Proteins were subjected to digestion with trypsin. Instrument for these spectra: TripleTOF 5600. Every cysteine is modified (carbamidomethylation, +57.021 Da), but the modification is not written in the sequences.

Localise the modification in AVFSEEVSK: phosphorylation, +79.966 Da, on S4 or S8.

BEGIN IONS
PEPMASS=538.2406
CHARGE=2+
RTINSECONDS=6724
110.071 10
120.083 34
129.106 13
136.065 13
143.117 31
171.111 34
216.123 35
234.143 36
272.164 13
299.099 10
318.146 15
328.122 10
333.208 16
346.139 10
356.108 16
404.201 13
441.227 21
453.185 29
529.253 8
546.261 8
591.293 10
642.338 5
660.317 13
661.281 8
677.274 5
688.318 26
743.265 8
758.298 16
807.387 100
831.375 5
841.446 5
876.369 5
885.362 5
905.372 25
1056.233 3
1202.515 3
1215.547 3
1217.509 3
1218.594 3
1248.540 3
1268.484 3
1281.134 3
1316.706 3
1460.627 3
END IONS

y2 at 234.143, y3 at 333.208 and y5 at 591.293 can be matched with the modification on S4, but not with it on S8. Site = S4; peptide = AVFS(ph)EEVSK.

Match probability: 99%
Ion assignments: Imm-F (120.083) | a2 (143.117) | b2 (171.111) | y2 (234.143) | y3 (333.208) | y7-H3PO4(2+) (404.201) | y7(2+) (453.185) | y5 (591.293) | y6-H3PO4 (660.317) | b6 (743.265) | y6 (758.298) | y7-H3PO4 (807.387) | b8-H3PO4 (831.375) | y7 (905.372)